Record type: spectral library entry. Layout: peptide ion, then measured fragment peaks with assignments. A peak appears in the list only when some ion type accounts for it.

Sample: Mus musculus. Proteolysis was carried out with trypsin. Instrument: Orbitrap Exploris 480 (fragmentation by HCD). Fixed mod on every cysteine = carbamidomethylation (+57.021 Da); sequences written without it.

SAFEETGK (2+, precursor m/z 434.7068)
781.37: 98 y7,
710.34: 858 y6,
563.27: 379 y5,
545.26: 77 y5-H2O,
425.70: 38 precursor-H2O(2+),
416.22: 88 y4-H2O,
406.16: 38 int FEE,
355.67: 177 y6(2+),
305.18: 180 y3,
204.13: 109 y2,
186.12: 38 y2-H2O,
159.08: 435 b2,
147.11: 487 y1,
131.08: 1000 a2,
130.09: 186 y1-NH3,
129.10: 464 y1-H2O,
120.08: 762 immonium F
Posterior probability: 0.99

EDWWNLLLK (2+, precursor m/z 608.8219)
1087.60: 55 y8,
972.57: 185 y7,
786.49: 527 y6,
713.26: 26 b5-H2O,
600.41: 383 y5,
600.30: 32 int WWNL,
599.22: 32 b4-H2O,
583.38: 20 y5-NH3,
527.30: 51 int WNLL,
487.21: 21 int WWN,
486.36: 120 y4,
478.27: 47 y7-NH3(2+),
431.15: 30 b3,
414.21: 90 int WNL,
413.15: 48 b3-H2O,
373.28: 135 y3,
341.22: 89 int NLL,
302.12: 24 int DW,
301.13: 69 int WN,
274.12: 26 int DW-CO,
260.20: 180 y2,
245.08: 91 b2,
228.14: 54 int NL,
227.18: 41 int LL,
227.07: 99 b2-H2O,
217.08: 78 a2,
199.18: 34 int LL-CO,
159.09: 1000 immonium W,
147.11: 276 y1,
130.09: 98 y1-NH3,
129.10: 134 y1-H2O
Posterior probability: 0.99

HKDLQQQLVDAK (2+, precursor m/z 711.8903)
1285.73: 195 y11,
1205.63: 505 b10,
1157.62: 1000 y10,
1090.61: 221 b9,
1042.61: 208 y9,
991.53: 157 b8,
929.50: 98 y8,
878.45: 107 b7,
801.46: 152 y7,
784.44: 91 y7-NH3,
750.40: 83 b6,
703.39: 363 precursor-NH3(2+),
702.88: 288 precursor-H2O(2+),
643.36: 320 y11(2+),
629.84: 67 b11-H2O(2+),
622.33: 120 b5,
603.32: 193 b10(2+),
545.34: 160 y5,
496.27: 153 b8(2+),
487.77: 137 b8-NH3(2+),
432.25: 238 y4,
431.22: 74 b7-NH3(2+),
381.19: 106 b3,
363.18: 92 b3-H2O,
333.18: 423 y3,
266.16: 561 b2,
248.15: 187 b2-H2O,
218.15: 728 y2,
200.14: 90 y2-H2O,
147.11: 332 y1,
130.09: 164 y1-NH3,
129.10: 655 y1-H2O,
110.07: 899 immonium H
Posterior probability: 0.99

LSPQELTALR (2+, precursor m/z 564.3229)
1014.56: 42 y9,
927.53: 300 y8,
830.47: 213 y7,
813.45: 51 y7-NH3,
702.42: 348 y6,
684.41: 15 y6-H2O,
573.37: 123 y5,
507.78: 76 y9(2+),
498.77: 12 y9-H2O(2+),
468.24: 23 int PQEL,
464.27: 1000 y8(2+),
460.29: 90 y4,
455.75: 149 y8-NH3(2+),
455.26: 19 y8-H2O(2+),
415.74: 20 y7(2+),
406.74: 40 y7-H2O(2+),
359.24: 56 y3,
355.16: 63 int PQE,
288.20: 18 y2,
226.12: 197 int PQ,
201.12: 111 b2,
198.12: 36 int PQ-CO,
185.09: 22 int SP,
183.11: 13 b2-H2O,
175.12: 98 y1,
173.13: 130 a2,
167.08: 13 int SP-H2O,
157.10: 15 int SP-CO
Posterior probability: 0.90

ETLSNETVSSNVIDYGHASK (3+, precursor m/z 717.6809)
1376.69: 160 y13,
1277.62: 582 y12,
1261.59: 98 b12,
1260.60: 78 y12-NH3,
1190.58: 206 y11,
1103.54: 185 y10,
989.52: 191 y9,
960.96: 77 y18(2+),
904.93: 205 y17(2+) isotope,
904.43: 152 y17(2+),
895.92: 136 y17-NH3(2+),
895.42: 87 y17-H2O(2+),
890.44: 1000 y8,
874.41: 66 b8,
860.91: 93 y16(2+),
856.41: 68 b8-H2O,
852.41: 71 y16-NH3(2+),
803.90: 97 y15(2+),
777.35: 844 y7,
759.34: 79 y7-H2O,
758.33: 67 b7-NH3,
757.34: 69 b7-H2O,
739.36: 186 y14(2+),
689.34: 105 y13(2+) isotope,
688.84: 102 y13(2+),
662.33: 442 y6,
656.29: 176 b6-H2O,
639.31: 188 y12(2+),
595.80: 78 y11(2+),
499.26: 198 y5,
445.72: 114 y8(2+),
442.24: 86 y4,
432.18: 91 int SNET,
413.21: 130 b4-H2O,
389.18: 66 y7(2+),
331.13: 86 int SNE,
326.17: 221 b3-H2O,
316.19: 109 a3,
305.18: 100 y3,
244.09: 107 int NE,
234.15: 87 y2,
231.10: 214 b2,
213.09: 450 b2-H2O,
203.10: 188 a2,
202.08: 126 int SN,
201.12: 156 int LS,
173.13: 153 int LS-CO,
147.11: 69 y1,
136.08: 111 immonium Y,
129.10: 72 y1-H2O,
110.07: 107 immonium H
Posterior probability: 0.99

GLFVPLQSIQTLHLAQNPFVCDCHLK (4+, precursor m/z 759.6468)
1601.77: 30 y13,
1488.68: 64 y12,
1417.64: 41 y11,
1289.57: 94 y10,
1261.64: 62 y21(2+),
1205.10: 159 y20(2+),
1196.59: 129 y20-NH3(2+),
1175.54: 308 y9,
1141.07: 175 y19(2+),
1132.55: 51 y19-NH3(2+),
1097.56: 45 y18(2+),
1078.48: 64 y8,
1041.01: 84 y17(2+),
1032.50: 65 y17-NH3(2+),
1032.01: 27 y17-H2O(2+),
976.98: 40 y16(2+),
931.41: 190 y7,
926.46: 29 y15(2+),
906.80: 54 y23(3+),
873.78: 329 y22(3+),
870.41: 58 y14(2+) isotope,
869.92: 50 y14(2+),
832.34: 235 y6,
803.73: 31 y20(3+),
801.38: 34 y13(2+),
672.32: 32 y5,
645.29: 47 y10(2+),
588.27: 162 y9(2+),
557.29: 70 y4,
426.23: 47 int PLQS,
417.25: 107 b4,
389.26: 104 a4,
339.20: 162 int PLQ,
318.18: 820 b3,
247.14: 38 int FV,
242.15: 27 int LQ,
219.15: 189 int FV-CO,
211.14: 176 int PL,
183.15: 258 int PL-CO,
171.11: 125 b2,
143.12: 196 a2,
120.08: 1000 immonium F,
110.07: 74 immonium H
Posterior probability: 0.99